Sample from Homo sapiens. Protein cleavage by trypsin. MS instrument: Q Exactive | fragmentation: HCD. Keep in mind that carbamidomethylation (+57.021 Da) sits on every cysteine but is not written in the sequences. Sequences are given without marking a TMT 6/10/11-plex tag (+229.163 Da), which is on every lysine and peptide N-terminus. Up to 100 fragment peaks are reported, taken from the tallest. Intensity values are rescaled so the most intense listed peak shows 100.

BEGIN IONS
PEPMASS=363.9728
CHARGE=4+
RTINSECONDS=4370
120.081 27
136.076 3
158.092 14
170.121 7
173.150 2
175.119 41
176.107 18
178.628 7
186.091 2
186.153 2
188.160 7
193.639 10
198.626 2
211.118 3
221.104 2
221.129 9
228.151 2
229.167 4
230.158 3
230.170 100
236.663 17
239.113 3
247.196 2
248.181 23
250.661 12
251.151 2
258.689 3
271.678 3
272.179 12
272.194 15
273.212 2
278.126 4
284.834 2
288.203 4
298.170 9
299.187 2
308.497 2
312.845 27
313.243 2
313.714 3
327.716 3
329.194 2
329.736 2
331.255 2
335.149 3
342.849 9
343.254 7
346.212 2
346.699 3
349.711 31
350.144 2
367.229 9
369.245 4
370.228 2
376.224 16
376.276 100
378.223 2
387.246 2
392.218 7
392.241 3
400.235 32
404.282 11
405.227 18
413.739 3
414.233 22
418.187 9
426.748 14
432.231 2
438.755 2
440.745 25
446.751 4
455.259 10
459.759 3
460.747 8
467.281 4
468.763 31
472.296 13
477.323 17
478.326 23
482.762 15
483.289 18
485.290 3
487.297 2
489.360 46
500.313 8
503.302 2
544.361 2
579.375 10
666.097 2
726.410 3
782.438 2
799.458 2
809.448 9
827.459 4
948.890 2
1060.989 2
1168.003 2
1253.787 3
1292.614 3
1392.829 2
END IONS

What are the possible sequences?
1. RNPQ[Deamidated]THLK - very high

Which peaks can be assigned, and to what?
  376.276 y1 +K
  489.360 y2 +L
  313.714 y3++ +H
  193.639 b1++ +R
  500.313 b2 +N
  250.661 b2++
  299.187 b3++ +P
  726.410 b4 +Q[Deamidated]
  827.459 b5 +T
  414.233 b5++
  482.762 b6++ +H
  483.289 b2-NH3
  809.448 b5-H2O
  405.227 b5-H2O++
  799.458 a5
  230.170 cleaved tag

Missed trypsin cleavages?
The chain stayed uncut after R1, which makes 1.

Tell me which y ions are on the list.
y1, y2 and y3.

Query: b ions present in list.
b1, b2, b3, b4, b5 and b6.